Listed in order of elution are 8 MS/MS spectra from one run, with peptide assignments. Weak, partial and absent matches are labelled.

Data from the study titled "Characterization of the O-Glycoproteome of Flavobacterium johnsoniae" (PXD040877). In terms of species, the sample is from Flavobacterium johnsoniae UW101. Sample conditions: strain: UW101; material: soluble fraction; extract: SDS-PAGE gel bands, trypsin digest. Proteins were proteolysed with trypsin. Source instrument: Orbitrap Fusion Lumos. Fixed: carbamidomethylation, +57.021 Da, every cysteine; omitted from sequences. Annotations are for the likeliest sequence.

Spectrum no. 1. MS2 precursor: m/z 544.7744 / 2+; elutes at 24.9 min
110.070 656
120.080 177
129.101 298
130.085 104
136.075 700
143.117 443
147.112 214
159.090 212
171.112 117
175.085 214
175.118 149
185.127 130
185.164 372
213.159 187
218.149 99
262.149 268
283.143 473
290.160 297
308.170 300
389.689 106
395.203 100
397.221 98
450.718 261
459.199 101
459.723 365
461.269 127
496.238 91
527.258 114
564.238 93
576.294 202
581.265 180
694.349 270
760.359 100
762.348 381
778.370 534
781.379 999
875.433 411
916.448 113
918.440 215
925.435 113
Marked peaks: 110.070 imm H, 143.117 a2, 159.090 imm W, 171.112 b2, 175.118 y1, 262.149 y2, 290.160 b3-18, 308.170 b3, 395.203 b4, 450.718 y7-18^2, 459.723 y7^2, 564.238 y4-17, 581.265 y4, 694.349 y5, 781.379 y6, 918.440 y7
Interpretation: GIHSLW(+3.99)ESR 90%
Calculated monoisotopic mass: 1087.5411 Da | Source protein: S1/P1 Nuclease (Fjoh_2882, A5FFX0)

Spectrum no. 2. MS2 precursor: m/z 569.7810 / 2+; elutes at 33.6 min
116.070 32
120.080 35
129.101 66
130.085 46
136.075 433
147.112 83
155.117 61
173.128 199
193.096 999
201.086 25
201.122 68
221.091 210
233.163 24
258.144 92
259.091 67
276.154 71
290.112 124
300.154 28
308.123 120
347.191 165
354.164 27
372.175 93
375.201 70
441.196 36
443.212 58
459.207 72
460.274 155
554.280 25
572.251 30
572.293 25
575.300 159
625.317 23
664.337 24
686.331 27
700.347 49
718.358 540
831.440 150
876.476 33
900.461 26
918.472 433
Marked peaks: 129.101 y1-18, 130.085 y1-17, 136.075 imm Y, 147.112 y1, 173.128 internal SI-28, 193.096 a2, 201.086 internal AE, 201.122 internal SI, 221.091 b2, 258.144 y2-18, 259.091 internal E(+14.02)D, 276.154 y2, 290.112 b3-18, 300.154 internal DLA, 308.123 b3, 347.191 y3, 354.164 internal IE(+14.02)D-18, 372.175 internal IE(+14.02)D, 443.212 internal E(+14.02)DLA, 459.207 internal SIE(+14.02)D, 460.274 y4, 575.300 y5, 700.347 y6-18, 718.358 y6, 831.440 y7, 900.461 y8-18, 918.472 y8
Interpretation: GYSIE(+14.02)DLAEK 90%
Calculated monoisotopic mass: 1137.5554 Da | Source protein: Citrate synthase (Fjoh_0367, A5FN11)

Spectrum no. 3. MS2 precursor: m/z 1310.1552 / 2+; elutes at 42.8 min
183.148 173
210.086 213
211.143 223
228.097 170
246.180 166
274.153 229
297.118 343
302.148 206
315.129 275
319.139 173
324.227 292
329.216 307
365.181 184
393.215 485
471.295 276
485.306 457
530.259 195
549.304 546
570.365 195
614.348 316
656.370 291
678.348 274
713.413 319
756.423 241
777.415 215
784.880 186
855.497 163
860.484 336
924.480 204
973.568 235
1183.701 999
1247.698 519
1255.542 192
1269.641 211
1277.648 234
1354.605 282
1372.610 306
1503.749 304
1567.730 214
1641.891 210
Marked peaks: 210.086 b2-18, 228.097 b2, 246.180 y2, 297.118 b3-18, 315.129 b3, 324.227 internal PIL, 329.216 y3-64, 393.215 y3, 471.295 internal PILF, 485.306 y5-64, 549.304 y5, 570.365 internal PILFV, 614.348 y6-64, 678.348 y6, 713.413 y7-64, 777.415 y7, 860.484 y8-64, 924.480 y8, 973.568 y9-64, 1183.701 y11-64, 1247.698 y11, 1255.542 b11-18, 1354.605 b12-18, 1372.610 b12, 1641.891 y15-64
Interpretation: (+42.01)-ANSLDENKTEEVPILFVEGVM(+15.99)VK 30%; or something else 70%

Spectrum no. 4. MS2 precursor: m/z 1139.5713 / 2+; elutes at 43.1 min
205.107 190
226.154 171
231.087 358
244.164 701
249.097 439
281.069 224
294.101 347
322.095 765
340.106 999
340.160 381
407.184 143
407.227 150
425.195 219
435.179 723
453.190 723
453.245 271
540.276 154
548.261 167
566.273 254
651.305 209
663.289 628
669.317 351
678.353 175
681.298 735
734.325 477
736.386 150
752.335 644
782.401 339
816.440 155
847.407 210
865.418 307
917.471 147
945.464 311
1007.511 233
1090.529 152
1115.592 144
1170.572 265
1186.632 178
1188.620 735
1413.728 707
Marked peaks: 226.154 y2-18, 244.164 y2, 322.095 b2-18, 340.106 b2, 340.160 internal QPGG, 407.227 y3, 425.195 a3, 435.179 b3-18, 453.190 b3, 453.245 internal PGGQL, 540.276 internal PGGQLS, 548.261 b4-18, 566.273 b4, 663.289 b5-18, 681.298 b5, 734.325 b6-18, 736.386 y6, 752.335 b6, 847.407 b7-18, 865.418 b7, 1090.529 b9, 1188.620 y11, 1413.728 y13
Interpretation: (+42.01)-CHILDALPQPGGQLSELYPK 90%
Calculated monoisotopic mass: 2277.1464 Da | Source protein: Ferredoxin--NADP reductase (Fjoh_1507, A5FJT9)

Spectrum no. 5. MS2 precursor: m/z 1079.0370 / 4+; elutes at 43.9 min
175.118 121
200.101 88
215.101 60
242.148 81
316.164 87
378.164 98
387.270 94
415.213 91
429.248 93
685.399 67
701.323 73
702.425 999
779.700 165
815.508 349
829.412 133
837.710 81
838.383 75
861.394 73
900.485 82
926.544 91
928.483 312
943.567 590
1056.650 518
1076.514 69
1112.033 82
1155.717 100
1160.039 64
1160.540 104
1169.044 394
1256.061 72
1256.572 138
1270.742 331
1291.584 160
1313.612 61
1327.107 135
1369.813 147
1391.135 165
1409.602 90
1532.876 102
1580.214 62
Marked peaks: nothing assigned
Interpretation: no confident match

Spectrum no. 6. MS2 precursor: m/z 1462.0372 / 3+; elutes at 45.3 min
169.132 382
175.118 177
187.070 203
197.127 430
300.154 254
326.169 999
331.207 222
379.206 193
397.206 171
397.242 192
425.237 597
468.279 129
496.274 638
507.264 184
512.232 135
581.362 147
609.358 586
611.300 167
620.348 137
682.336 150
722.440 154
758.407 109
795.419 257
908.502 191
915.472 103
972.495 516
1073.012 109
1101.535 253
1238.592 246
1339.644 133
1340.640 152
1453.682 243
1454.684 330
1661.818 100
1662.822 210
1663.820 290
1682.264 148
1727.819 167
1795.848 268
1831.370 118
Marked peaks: 169.132 internal PV-28, 175.118 y1, 187.070 b2, 197.127 internal PV, 300.154 b3, 326.169 internal PVE, 379.206 y3, 397.206 b4, 425.237 internal PVEV, 468.279 a5, 496.274 b5, 507.264 y4, 609.358 internal PVEVAL, 620.348 y5, 795.419 b8, 908.502 b9, 915.472 y8, 972.495 y9, 1101.535 y10, 1238.592 y11, 1339.644 y12, 1340.640 y12 iso1, 1453.682 y13, 1454.684 y13 iso1, 1682.264 y29^2, 1795.848 y16
Interpretation: GEIPVEVALIYNTSYSENIFSYVN(+0.98)NINTHEGGTHLQGFR 40%; or GEIPVEVALIYNTSYSENIFSYVNN(+0.98)INTHEGGTHLQGFR 30%; or GEIPVEVALIYNTSYSENIFSYVNNIN(+0.98)THEGGTHLQGFR 15%
Source protein: DNA gyrase subunit B (gyrB, A5FHP2)

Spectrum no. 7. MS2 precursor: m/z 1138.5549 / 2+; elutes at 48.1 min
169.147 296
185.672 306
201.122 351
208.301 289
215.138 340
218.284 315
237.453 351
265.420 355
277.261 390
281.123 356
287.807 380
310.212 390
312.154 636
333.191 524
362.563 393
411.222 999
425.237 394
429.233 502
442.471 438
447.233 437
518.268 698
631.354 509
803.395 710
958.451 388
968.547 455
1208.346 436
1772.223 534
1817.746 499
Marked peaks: 333.191 y2, 411.222 b4-18, 429.233 b4, 447.233 y3, 518.268 y4, 631.354 y5, 803.395 y7
Interpretation: VDLTILGAMEVSEN(+0.98)GDIANWK 90%
Calculated monoisotopic mass: 2275.1042 Da | Source protein: Butyryl-CoA:acetate CoA transferase (Fjoh_0887, A5FLJ6)

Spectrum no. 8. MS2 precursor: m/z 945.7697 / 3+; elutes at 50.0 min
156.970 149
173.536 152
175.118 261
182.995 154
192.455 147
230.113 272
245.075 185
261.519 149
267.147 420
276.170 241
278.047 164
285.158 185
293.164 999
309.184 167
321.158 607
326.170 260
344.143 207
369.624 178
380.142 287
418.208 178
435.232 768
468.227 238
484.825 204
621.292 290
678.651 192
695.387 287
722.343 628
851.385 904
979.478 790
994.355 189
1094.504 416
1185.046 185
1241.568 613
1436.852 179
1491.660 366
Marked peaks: 175.118 y1, 245.075 internal ED, 276.170 internal FK, 293.164 a2, 321.158 b2, 344.143 internal VED, 380.142 internal YES, 418.208 y3-17, 435.232 y3, 468.227 b3, 621.292 y5, 695.387 b5, 722.343 y6, 851.385 y7, 979.478 y8, 1094.504 y9, 1241.568 y10, 1491.660 y12
Interpretation: (+26.02)-FFFKVEDLYESYFDKETGEPYR 90%
Calculated monoisotopic mass: 2834.3116 Da | Source protein: ATP-dependent exonuclease (Fjoh_0730, A5FM07)